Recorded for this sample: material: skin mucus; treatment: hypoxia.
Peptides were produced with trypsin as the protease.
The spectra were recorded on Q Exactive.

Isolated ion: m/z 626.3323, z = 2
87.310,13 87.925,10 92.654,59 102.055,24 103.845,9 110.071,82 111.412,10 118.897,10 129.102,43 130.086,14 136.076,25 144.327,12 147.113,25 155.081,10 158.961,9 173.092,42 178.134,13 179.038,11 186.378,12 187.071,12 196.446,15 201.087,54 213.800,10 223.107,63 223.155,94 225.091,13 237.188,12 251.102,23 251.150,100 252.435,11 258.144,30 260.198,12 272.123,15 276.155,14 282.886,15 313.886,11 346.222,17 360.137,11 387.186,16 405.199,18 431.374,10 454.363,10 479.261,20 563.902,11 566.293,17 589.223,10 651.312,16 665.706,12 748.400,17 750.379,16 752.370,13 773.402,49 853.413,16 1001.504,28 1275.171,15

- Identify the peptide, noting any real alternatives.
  {"HLIDPTAVEEK": "99%"}

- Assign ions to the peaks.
  147.113 y(1) +K | 276.155 y(2) +E | 405.199 y(3) +E | 773.402 y(7) | 251.150 b(2) +HL | 479.261 b(4) +ID | 748.400 b(7) +PTA | 129.102 y(1)-H2O | 130.086 y(1)-NH3 | 258.144 y(2)-H2O | 387.186 y(3)-H2O | 346.222 b(3)-H2O | 223.155 a(2) | 155.081 int TA-H2O | 173.092 int TA | 102.055 immonium E | 110.071 immonium H
Another precursor seems to contribute: AEAETWYQQK, 2+, precursor 627.29. Ions: 201.087 b(2) | 272.123 b(3) | 566.293 y(4) | 752.370 y(5) | 853.413 y(6)